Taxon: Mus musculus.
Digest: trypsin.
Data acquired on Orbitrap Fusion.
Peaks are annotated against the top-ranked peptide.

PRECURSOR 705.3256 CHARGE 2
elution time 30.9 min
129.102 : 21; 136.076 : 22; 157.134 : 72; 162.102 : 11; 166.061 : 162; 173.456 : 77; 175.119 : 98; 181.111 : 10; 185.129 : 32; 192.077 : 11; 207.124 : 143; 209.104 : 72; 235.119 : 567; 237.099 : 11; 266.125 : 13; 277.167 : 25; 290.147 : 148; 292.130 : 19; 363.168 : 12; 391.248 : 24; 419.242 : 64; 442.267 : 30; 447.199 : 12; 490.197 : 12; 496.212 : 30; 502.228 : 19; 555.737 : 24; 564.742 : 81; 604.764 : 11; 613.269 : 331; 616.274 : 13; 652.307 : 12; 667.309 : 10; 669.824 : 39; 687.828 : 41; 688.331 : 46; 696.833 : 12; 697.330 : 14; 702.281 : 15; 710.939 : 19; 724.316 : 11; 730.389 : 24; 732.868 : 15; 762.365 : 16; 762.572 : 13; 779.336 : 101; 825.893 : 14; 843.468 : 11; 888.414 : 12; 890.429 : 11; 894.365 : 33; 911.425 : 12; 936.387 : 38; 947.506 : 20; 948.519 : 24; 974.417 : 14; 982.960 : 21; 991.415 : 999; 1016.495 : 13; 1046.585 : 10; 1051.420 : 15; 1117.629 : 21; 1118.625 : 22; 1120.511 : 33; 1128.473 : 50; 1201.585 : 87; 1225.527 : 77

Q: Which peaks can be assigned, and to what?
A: 175.119 -> y1 +R, 290.147 -> y2 +D, 502.228 -> y4 +PD, 616.274 -> y5 +N, 779.336 -> y6 +Y, 894.365 -> y7 +D, 991.415 -> y8 +P, 496.212 -> y8^2, 1128.473 -> y9 +H, 564.742 -> y9^2, 1225.527 -> y10 +P, 613.269 -> y10^2, 185.129 -> b2 +AI, 419.242 -> b4 +PH, 1120.511 -> b10, 555.737 -> y9-18^2, 157.134 -> a2, 391.248 -> a4, 207.124 -> internal-PH-28, 235.119 -> internal-PH, 447.199 -> internal-PHPD, 490.197 -> internal-PDYN, 702.281 -> internal-PDYNPD, 724.316 -> internal-PHPDYN, 136.076 -> immonium Y

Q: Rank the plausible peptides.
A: AIPHPDYNPDDR
Confidence: 99%